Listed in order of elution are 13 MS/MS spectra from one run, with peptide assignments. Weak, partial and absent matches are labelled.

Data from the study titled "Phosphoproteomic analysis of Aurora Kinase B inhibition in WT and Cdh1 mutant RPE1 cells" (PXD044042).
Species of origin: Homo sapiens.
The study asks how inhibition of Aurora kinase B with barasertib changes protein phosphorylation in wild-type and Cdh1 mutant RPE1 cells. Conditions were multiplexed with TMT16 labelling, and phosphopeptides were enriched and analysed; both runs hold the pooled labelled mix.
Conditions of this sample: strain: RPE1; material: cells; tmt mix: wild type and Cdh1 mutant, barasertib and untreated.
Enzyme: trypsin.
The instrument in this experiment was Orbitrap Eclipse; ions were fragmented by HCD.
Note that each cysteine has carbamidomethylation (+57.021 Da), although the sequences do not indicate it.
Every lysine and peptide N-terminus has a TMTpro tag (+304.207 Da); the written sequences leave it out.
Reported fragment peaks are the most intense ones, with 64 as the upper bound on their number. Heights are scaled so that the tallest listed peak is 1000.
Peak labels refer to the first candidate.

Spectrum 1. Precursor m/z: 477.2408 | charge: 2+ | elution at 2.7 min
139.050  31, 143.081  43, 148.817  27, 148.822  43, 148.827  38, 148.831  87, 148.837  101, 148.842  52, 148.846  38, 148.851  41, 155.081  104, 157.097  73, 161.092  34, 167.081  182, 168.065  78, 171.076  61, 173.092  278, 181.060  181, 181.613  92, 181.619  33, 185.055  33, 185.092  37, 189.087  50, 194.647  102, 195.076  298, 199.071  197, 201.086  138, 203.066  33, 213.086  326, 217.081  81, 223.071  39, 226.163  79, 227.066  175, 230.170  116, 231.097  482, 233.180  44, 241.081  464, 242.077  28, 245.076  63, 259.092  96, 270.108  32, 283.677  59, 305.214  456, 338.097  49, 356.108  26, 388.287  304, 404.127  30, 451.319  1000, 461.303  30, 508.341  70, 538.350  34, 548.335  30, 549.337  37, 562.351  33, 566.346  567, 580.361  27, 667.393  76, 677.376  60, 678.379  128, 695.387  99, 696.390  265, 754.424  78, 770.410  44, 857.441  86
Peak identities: -
Top hit: no confident match
Neutral mass: 952.467 Da

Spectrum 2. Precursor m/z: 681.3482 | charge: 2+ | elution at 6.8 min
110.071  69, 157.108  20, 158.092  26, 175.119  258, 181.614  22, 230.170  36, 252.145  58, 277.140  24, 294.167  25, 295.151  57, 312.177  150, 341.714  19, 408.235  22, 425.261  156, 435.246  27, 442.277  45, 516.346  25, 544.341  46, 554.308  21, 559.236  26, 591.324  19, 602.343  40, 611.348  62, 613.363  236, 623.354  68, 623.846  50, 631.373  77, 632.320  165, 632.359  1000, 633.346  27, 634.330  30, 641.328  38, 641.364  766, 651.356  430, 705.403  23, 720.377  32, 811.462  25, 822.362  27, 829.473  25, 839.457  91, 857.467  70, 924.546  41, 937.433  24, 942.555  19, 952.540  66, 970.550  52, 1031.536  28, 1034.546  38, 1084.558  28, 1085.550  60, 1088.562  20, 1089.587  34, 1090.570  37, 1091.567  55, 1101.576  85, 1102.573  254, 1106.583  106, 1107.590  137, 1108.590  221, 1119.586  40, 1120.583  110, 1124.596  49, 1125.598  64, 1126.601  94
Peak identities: -
Top hit: no confident match
Neutral mass: 1360.682 Da

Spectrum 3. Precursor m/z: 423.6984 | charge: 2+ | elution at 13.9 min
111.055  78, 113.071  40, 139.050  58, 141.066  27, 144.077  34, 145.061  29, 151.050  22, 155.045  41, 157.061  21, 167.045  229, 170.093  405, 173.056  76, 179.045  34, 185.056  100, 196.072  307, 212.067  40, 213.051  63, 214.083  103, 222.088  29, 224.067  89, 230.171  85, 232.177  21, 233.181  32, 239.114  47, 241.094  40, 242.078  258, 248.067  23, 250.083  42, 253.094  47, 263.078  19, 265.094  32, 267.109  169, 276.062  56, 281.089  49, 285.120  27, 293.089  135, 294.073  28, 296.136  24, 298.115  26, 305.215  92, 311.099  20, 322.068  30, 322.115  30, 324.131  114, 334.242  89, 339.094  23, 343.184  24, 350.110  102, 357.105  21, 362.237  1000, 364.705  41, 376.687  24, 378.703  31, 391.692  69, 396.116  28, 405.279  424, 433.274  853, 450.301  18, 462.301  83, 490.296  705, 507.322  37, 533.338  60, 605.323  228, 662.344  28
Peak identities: -
Top hit: unidentified
Neutral mass: 845.382 Da

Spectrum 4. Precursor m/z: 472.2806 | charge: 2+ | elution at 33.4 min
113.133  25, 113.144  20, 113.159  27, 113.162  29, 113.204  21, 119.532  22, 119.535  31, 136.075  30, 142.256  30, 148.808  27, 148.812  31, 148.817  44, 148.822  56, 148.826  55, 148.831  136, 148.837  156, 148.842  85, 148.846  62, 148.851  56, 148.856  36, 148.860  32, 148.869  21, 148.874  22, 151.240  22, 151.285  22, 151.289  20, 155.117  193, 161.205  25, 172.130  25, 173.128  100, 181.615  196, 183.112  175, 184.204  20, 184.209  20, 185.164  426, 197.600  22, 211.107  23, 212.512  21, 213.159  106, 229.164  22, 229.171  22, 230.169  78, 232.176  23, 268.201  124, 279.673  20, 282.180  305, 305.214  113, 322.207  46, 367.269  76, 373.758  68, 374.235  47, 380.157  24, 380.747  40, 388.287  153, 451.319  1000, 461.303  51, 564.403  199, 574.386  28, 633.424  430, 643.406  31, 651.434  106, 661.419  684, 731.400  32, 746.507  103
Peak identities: -
Top hit: no confident match
Neutral mass: 942.547 Da

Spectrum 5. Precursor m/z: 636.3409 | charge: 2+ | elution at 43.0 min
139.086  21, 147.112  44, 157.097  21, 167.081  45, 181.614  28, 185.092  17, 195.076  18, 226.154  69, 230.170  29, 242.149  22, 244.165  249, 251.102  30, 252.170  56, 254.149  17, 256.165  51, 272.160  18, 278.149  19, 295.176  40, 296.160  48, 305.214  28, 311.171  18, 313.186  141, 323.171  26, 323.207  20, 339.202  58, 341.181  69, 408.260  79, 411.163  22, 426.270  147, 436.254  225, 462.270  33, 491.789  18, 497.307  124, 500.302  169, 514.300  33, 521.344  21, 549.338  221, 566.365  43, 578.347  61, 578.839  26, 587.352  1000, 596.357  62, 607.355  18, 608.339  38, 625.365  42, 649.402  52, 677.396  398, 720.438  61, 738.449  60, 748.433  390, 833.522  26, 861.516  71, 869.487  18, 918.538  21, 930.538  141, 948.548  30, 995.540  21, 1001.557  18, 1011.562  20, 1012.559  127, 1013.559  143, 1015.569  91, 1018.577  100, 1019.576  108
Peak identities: -
Top hit: no confident match
Neutral mass: 1270.667 Da

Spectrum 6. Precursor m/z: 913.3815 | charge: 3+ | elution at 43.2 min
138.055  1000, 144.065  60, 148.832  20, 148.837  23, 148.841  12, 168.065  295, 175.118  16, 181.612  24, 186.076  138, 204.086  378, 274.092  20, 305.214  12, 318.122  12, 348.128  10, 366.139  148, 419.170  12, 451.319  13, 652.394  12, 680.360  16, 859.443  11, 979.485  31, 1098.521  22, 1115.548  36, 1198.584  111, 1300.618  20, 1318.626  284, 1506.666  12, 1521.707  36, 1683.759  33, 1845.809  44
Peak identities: -
Top hit: unassigned
Neutral mass: 2737.123 Da

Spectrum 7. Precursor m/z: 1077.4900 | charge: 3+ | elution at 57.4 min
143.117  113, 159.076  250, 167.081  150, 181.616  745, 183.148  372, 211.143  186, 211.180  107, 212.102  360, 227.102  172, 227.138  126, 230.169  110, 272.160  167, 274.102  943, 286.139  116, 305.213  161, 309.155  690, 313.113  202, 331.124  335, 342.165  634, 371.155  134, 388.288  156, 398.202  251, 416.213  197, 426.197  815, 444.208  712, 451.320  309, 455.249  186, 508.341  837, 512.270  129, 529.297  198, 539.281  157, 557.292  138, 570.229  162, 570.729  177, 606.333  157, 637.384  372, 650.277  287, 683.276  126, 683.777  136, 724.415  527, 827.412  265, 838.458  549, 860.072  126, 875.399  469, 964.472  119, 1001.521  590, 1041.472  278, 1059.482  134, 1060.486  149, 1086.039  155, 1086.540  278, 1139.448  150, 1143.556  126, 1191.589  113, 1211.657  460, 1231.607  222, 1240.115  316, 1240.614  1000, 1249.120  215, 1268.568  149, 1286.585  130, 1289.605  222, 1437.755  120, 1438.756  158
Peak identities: -
Top hit: no reliable match
Neutral mass: 3229.448 Da

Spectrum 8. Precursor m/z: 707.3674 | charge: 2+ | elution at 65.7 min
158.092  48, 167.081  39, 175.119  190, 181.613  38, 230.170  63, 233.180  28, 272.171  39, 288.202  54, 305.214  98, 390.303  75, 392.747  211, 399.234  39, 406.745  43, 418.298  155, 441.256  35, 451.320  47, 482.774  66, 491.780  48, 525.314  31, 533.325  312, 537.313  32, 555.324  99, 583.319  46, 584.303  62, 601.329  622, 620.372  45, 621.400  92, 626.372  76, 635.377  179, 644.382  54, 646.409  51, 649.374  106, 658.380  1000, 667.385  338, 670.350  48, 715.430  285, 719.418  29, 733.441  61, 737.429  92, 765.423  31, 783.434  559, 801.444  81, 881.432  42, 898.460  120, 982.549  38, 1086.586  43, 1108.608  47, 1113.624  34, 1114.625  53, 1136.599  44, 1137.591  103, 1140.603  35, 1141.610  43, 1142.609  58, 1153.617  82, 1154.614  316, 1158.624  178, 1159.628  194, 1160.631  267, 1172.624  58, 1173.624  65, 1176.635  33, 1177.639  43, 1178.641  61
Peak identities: 175.119 (y(1)) | 288.202 (y(2)) | 601.329 (y(5)) | 533.325 (b(2)) | 158.092 (y(1)-NH3) | 399.234 (y(3)-H2O) | 583.319 (y(5)-H2O) | 584.303 (y(5)-NH3) | 783.434 (y(7)-H3PO4) | 715.430 (b(4)-H3PO4) | 658.380 (p-H3PO4^2) | 305.214 (whole tag)
Top hit: VES[Phospho]LSPELR
Confidence: 0.30
Other possibilities: VESLS[Phospho]PELR (0.15); other (0.55)
Neutral mass: 1412.720 Da

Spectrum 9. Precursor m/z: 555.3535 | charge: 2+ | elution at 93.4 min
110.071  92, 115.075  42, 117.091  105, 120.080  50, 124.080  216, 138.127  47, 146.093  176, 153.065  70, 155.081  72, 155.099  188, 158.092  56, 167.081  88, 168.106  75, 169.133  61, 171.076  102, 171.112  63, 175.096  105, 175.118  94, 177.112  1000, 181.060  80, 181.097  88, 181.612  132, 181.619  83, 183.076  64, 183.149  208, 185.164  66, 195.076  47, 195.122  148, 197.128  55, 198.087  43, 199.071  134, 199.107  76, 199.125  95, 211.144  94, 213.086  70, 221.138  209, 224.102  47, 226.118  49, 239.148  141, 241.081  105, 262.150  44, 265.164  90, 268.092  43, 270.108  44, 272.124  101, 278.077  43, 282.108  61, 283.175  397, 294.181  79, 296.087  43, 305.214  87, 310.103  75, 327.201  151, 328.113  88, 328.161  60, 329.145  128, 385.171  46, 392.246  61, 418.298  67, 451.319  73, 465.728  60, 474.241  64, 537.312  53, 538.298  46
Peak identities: -
Top hit: no peptide assigned
Neutral mass: 1108.692 Da

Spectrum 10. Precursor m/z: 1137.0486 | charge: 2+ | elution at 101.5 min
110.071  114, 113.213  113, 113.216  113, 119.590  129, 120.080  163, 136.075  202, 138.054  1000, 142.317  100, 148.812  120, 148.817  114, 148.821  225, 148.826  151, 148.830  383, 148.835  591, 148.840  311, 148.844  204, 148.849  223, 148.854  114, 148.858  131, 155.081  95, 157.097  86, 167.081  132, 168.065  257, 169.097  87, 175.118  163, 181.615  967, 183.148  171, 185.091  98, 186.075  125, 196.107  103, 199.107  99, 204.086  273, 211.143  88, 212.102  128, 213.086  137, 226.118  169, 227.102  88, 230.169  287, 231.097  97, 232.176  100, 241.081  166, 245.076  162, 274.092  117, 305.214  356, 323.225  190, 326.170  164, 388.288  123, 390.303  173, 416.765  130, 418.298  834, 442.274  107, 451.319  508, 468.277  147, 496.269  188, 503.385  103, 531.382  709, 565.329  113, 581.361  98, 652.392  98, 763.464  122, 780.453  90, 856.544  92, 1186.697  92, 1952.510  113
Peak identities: -
Top hit: unknown
Neutral mass: 2272.083 Da

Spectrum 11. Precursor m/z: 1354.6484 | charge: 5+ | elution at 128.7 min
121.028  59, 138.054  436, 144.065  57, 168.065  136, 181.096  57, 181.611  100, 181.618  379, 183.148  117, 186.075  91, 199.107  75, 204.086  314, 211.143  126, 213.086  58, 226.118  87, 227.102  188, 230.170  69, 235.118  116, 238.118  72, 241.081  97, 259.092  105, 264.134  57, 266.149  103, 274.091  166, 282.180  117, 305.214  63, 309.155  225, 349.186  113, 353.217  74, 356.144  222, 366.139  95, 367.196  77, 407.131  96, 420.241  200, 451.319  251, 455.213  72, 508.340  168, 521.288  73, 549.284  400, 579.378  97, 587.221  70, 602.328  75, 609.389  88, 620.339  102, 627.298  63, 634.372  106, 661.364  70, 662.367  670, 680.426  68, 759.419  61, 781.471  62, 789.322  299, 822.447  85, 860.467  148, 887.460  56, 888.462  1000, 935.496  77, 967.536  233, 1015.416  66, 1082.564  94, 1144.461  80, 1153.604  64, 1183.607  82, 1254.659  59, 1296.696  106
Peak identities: -
Top hit: unidentified
Neutral mass: 6768.206 Da

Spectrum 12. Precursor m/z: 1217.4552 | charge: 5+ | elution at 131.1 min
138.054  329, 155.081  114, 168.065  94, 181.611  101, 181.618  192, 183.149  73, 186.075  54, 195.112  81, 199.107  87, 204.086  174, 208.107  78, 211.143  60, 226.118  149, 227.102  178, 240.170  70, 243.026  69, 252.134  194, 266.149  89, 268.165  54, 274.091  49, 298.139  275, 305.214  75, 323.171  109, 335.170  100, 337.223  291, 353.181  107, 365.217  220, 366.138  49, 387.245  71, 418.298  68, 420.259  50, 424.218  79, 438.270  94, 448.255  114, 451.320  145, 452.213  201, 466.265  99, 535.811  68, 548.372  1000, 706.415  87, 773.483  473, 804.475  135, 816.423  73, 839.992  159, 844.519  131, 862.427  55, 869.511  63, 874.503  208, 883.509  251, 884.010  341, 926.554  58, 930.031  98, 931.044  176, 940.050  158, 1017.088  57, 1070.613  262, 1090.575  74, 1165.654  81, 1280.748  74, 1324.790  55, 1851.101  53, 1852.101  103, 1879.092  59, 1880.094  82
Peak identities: -
Top hit: no peptide assigned
Neutral mass: 6082.240 Da

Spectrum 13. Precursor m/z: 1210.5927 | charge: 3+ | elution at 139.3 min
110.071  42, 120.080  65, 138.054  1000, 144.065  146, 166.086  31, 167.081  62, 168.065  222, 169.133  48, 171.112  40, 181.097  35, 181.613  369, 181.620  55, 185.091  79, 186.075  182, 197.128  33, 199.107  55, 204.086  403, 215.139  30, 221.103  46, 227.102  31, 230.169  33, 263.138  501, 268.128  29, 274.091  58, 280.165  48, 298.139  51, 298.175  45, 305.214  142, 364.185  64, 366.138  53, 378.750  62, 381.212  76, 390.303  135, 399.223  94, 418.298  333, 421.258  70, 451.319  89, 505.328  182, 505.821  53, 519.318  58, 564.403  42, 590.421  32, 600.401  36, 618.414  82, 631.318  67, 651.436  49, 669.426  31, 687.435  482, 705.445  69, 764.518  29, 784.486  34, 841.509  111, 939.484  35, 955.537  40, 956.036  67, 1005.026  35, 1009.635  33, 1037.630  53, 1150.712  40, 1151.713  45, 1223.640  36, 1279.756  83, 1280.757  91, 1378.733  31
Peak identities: -
Top hit: unknown
Neutral mass: 3628.756 Da